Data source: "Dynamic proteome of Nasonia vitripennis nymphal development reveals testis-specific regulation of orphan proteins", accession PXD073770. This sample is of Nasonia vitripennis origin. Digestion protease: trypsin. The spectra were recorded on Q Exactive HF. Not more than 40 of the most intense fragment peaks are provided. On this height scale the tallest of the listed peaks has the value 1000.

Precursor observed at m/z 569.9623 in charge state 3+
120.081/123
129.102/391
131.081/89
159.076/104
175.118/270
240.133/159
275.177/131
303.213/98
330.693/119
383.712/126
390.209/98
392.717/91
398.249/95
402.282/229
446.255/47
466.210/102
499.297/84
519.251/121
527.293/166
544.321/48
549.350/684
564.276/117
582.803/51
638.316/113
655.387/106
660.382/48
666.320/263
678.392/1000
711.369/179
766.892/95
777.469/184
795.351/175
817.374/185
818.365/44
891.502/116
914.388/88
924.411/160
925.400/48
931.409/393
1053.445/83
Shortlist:
* ASQKESGENVEFVKR	99%
Modified residues: none
Formula: C72H118N22O26
Monoisotopic mass: 1706.8588 Da
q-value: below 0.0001
Fragment annotation: imm. F 120.08; a2 131.08; b2 159.08; y1 175.12; y4^2 275.18; y2 303.21; y5-H2O^2 330.69; y3 402.28; y7^2 446.26; b9^2 466.21; y4 549.35; y10^2 582.80; y11-H2O^2 638.32; y5-H2O 660.38; y5 678.39; y12^2 711.37; y13-NH3^2 766.89; b8 817.37; y7 891.50; b9-NH3 914.39; b9 931.41
Looks chimeric with: RIQEKEEEFENTR/3 at m/z 569.95, with y3 390.21; b3 398.25; y4 519.25; b4 527.29; b5 655.39; y5 666.32; y8 1053.45